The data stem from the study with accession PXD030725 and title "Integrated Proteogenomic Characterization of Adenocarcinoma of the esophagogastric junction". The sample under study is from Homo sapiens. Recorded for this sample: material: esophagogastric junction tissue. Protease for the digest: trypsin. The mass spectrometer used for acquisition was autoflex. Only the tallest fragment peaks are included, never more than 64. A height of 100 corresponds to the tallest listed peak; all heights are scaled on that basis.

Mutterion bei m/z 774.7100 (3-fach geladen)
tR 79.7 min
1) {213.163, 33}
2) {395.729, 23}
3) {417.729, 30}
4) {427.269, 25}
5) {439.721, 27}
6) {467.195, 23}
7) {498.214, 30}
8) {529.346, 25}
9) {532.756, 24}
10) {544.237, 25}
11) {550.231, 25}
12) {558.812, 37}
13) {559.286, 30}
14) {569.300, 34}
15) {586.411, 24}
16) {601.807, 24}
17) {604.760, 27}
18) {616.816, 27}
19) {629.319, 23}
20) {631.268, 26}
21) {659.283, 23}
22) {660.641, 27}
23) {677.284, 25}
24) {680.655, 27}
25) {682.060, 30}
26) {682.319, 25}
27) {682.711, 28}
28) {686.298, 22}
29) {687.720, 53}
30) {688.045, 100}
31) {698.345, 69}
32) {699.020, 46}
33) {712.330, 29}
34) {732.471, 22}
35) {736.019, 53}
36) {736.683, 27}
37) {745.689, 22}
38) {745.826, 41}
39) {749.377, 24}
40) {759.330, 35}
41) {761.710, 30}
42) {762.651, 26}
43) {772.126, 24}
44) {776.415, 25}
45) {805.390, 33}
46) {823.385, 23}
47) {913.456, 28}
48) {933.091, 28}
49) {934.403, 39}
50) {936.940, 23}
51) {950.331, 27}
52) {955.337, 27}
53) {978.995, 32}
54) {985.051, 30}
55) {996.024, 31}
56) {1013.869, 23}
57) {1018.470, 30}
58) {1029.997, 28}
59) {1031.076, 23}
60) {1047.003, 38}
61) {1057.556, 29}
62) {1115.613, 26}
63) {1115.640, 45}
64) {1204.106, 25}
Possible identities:
* TQHLSN(deam)DHIC(cam)YFLYQILR, unlikely
Neutral mass: 2321.108 Da
What each peak is:
1) {213.163, 33} "?"
2) {395.729, 23} "?"
3) {417.729, 30} "?"
4) {427.269, 25} "?"
5) {439.721, 27} "?"
6) {467.195, 23} "?"
7) {498.214, 30} "?"
8) {529.346, 25} "y4"
9) {532.756, 24} "?"
10) {544.237, 25} "?"
11) {550.231, 25} "?"
12) {558.812, 37} "?"
13) {559.286, 30} "?"
14) {569.300, 34} "?"
15) {586.411, 24} "?"
16) {601.807, 24} "?"
17) {604.760, 27} "?"
18) {616.816, 27} "?"
19) {629.319, 23} "?"
20) {631.268, 26} "?"
21) {659.283, 23} "?"
22) {660.641, 27} "?"
23) {677.284, 25} "b11-17(2+)"
24) {680.655, 27} "?"
25) {682.060, 30} "?"
26) {682.319, 25} "b6"
27) {682.711, 28} "?"
28) {686.298, 22} "?"
29) {687.720, 53} "?"
30) {688.045, 100} "?"
31) {698.345, 69} "y16(3+)"
32) {699.020, 46} "?"
33) {712.330, 29} "?"
34) {732.471, 22} "?"
35) {736.019, 53} "?"
36) {736.683, 27} "?"
37) {745.689, 22} "?"
38) {745.826, 41} "?"
39) {749.377, 24} "?"
40) {759.330, 35} "b12(2+)"
41) {761.710, 30} "?"
42) {762.651, 26} "?"
43) {772.126, 24} "?"
44) {776.415, 25} "?"
45) {805.390, 33} "?"
46) {823.385, 23} "?"
47) {913.456, 28} "?"
48) {933.091, 28} "?"
49) {934.403, 39} "b8"
50) {936.940, 23} "?"
51) {950.331, 27} "?"
52) {955.337, 27} "?"
53) {978.995, 32} "?"
54) {985.051, 30} "?"
55) {996.024, 31} "?"
56) {1013.869, 23} "?"
57) {1018.470, 30} "?"
58) {1029.997, 28} "?"
59) {1031.076, 23} "?"
60) {1047.003, 38} "y16(2+)"
61) {1057.556, 29} "?"
62) {1115.613, 26} "y8"
63) {1115.640, 45} "?"
64) {1204.106, 25} "?"